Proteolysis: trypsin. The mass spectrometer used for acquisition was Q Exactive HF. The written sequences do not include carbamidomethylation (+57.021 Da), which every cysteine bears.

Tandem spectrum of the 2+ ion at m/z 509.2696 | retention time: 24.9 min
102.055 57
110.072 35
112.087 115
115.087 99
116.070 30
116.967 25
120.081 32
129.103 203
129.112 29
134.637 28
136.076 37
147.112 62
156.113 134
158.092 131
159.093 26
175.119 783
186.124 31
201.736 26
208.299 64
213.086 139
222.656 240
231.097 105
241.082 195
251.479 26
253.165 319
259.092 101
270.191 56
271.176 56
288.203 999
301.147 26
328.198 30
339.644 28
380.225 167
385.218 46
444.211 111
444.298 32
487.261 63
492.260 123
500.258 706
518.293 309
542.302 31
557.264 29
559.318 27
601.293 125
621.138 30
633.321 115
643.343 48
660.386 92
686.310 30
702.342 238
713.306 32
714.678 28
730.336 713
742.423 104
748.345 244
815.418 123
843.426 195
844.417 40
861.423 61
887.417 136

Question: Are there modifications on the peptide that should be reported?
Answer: No.

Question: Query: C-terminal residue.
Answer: That is arginine (R).

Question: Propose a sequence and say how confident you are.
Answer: LRDDTELR [almost certain, 99%]

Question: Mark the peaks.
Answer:
- y2, 288.203
- y1, 175.119
- b6, 730.336
- b2-NH3, 253.165
- y4, 518.293
- y6, 748.345
- a6, 702.342
- b7, 843.426
- int. TE-H2O, 213.086
- y7-NH3, 887.417
- y1-NH3, 158.092
- b5, 601.293
- y5, 633.321
- imm. R-NH3, 112.087
- y7-NH3(2+), 444.211
- int. TE, 231.097
- imm. E, 102.055
- y2-NH3, 271.176
- b2, 270.191
- b3, 385.218
- b6-NH3, 713.306
- b5(2+), 301.147

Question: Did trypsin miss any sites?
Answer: After R2; 1 in total.

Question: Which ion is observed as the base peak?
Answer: m/z 288.203 represents y2, namely the last 2 residues (LR), charge 1+.

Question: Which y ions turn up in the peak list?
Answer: y1, y2, y4, y5 and y6.

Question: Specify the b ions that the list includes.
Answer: b2, b3, b5, b6 and b7.